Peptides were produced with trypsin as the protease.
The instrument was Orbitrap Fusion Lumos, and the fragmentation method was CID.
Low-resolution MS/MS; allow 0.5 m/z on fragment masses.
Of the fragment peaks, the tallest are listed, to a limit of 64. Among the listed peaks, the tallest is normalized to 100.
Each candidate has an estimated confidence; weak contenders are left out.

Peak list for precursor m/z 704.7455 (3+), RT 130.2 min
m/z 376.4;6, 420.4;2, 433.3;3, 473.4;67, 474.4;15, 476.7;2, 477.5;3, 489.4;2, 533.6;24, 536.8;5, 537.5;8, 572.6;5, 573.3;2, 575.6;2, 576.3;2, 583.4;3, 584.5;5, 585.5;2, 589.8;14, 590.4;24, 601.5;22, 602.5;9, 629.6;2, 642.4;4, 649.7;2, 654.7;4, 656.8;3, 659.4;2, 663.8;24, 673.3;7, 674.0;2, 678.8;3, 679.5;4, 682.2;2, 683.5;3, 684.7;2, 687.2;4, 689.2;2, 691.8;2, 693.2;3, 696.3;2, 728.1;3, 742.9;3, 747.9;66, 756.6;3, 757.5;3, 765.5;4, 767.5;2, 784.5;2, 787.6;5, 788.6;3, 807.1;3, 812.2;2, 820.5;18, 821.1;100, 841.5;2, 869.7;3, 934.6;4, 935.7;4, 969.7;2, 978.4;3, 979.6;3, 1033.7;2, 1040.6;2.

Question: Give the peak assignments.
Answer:
376.4	y1 +K[+229.1629]
473.4	y2 +P
601.5	y3 +Q
787.6	y5 +SV
934.6	y6 +F
533.6	b8(2+)
589.8	b9(2+) +I
663.8	b10(2+) +F
820.5	b13(2+) +SVQ
583.4	y3-H2O
584.5	y3-NH3
683.5	y4-NH3
474.4	y2 isotope
585.5	y3-NH3 isotope
602.5	y3 isotope
788.6	y5 isotope

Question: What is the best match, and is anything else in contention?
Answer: [+229.1629]-AAHSNEILIFSVQPK[+229.1629]
Confidence: 99%
Runners-up: none in contention

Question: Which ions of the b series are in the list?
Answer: b8, b9, b10 and b13.

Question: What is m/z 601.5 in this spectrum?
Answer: The ion observed at m/z 601.5 is y3. It represents the last 3 residues (QPK), charge 1+.

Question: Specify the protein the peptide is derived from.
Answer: Kelch domain-containing protein 2 (KLHDC2, Q9Y2U9), residues 348 to 362.